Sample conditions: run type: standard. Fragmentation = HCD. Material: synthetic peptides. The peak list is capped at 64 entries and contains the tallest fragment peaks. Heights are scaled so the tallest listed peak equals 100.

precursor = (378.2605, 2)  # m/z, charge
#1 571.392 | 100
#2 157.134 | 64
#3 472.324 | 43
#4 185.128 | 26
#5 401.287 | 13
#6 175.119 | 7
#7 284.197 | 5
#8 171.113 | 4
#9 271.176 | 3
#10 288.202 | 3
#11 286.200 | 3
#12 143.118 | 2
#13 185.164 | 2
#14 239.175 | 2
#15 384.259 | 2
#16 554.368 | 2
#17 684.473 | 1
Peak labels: {"175.119": "y1 +R", "288.202": "y2 +L", "401.287": "y3 +L", "472.324": "y4 +A", "571.392": "y5 +V", "286.200": "y5^2+", "684.473": "y6 +I", "185.128": "b2 +AI", "284.197": "b3 +V", "271.176": "y2-17", "384.259": "y3-17", "554.368": "y5-17", "157.134": "a2", "143.118": "int VA-28", "171.113": "int VA"}
Plausible peptides:
* AIVALLR - 0.99
Mods: none
Elemental formula: C35H66N10O8
Monoisotopic mass: 754.5065 Da
Precursor error: -0.1 ppm
Order taken from the database: none